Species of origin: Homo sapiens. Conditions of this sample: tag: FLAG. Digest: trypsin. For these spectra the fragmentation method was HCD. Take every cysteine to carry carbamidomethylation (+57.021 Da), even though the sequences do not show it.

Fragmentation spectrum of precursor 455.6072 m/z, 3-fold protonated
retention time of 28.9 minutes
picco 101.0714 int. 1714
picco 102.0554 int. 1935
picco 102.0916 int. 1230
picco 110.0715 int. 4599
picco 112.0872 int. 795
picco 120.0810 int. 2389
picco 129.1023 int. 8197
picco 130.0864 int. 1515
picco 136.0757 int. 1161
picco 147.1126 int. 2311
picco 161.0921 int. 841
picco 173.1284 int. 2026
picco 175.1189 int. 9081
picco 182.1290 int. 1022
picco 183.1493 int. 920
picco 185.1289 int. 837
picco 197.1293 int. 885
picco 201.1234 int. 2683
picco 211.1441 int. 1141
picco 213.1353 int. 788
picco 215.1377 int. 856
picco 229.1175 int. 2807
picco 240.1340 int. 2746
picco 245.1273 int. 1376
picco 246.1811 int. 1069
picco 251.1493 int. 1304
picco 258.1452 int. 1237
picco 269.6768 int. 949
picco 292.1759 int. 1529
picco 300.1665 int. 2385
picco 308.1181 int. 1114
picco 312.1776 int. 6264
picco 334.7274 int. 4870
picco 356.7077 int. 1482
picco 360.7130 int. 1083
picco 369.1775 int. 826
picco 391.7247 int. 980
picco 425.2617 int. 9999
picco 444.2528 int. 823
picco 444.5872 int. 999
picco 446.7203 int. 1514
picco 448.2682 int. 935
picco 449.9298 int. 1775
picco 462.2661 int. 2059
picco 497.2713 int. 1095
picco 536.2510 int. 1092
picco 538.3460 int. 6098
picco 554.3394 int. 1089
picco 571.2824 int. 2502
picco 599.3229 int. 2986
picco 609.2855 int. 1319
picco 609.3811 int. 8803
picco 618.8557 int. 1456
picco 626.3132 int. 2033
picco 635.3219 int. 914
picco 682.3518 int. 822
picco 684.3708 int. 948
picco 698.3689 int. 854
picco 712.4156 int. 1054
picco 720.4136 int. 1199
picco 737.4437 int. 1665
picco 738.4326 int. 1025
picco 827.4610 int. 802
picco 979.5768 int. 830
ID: KEKELQALLHR
Reliability: 99%
Alternatives: -
Modifications: none
Chemical formula: C60H105N19O17
Mass error: +4.5 ppm
Explained intensity: 52%
From protein: Mitogen-activated protein kinase kinase kinase 5 (MAP3K5, Q99683)
Location: 1262-1272
Protein's organism: Homo sapiens
Peaks accounted for: y1 (175.1189), y2 (312.1776), y3 (425.2617), y3 2+ (213.1353), y4 (538.3460), y4 2+ (269.6768), y5 (609.3811), y6 (737.4437), y8 (979.5768), y9 2+ (554.3394), y10 2+ (618.8557), b2 (258.1452), b7 (827.4610), y6-NH3 (720.4136), y6-NH3 2+ (360.7130), b2-H2O (240.1340), b4-H2O (497.2713), b8-NH3 2+ (462.2661), precursor-NH3 3+ (449.9298), int. AL (185.1289), int. LH (251.1493), immonium Q (101.0714), immonium E (102.0554), immonium H (110.0715), immonium R-NH3 (112.0872)